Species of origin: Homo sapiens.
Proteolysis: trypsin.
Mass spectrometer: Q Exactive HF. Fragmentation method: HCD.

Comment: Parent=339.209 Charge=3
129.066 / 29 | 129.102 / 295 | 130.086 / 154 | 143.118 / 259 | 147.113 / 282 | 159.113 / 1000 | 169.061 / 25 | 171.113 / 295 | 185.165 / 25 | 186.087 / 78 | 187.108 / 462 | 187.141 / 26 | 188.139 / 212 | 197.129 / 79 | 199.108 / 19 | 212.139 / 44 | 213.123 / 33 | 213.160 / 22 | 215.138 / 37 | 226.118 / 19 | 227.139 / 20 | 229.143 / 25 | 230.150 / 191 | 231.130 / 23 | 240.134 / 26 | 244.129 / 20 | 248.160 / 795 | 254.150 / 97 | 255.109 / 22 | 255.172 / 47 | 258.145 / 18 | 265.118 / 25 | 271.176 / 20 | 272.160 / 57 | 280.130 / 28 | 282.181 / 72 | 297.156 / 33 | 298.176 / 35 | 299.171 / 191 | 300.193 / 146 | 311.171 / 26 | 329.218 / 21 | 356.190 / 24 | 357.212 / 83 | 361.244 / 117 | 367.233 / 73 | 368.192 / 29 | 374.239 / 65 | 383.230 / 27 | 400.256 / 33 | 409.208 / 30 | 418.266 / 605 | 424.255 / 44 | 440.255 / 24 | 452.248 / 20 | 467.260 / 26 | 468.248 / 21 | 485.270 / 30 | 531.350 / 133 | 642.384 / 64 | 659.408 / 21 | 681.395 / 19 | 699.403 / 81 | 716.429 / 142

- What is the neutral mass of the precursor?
  Mass (neutral) 1014.605 Da, computed as (m/z − 1.00728) × 3.

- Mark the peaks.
  129.10 -> y1-H2O, 130.09 -> y1-NH3, 143.12 -> int. LG-CO, 147.11 -> y1, 159.11 -> a2, 171.11 -> int. LG, 185.17 -> int. VL-CO, 186.09 -> int. GQ, 187.11 -> b2, 197.13 -> int. IT-H2O, 213.16 -> int. VL, 215.14 -> int. IT, 230.15 -> y2-H2O, 248.16 -> y2, 254.15 -> int. GIT-H2O, 272.16 -> int. GIT, 282.18 -> b3-H2O, 299.17 -> int. LGQ, 300.19 -> b3, 329.22 -> a4, 356.19 -> int. GQLG, 357.21 -> b4, 361.24 -> y3, 400.26 -> y4-H2O, 418.27 -> y4, 467.26 -> b5-H2O, 468.25 -> b5-NH3, 485.27 -> b5, 531.35 -> y5, 642.38 -> y6-NH3, 659.41 -> y6, 699.40 -> y7-NH3, 716.43 -> y7

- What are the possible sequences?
  1) SVLGQLGITK (0.99)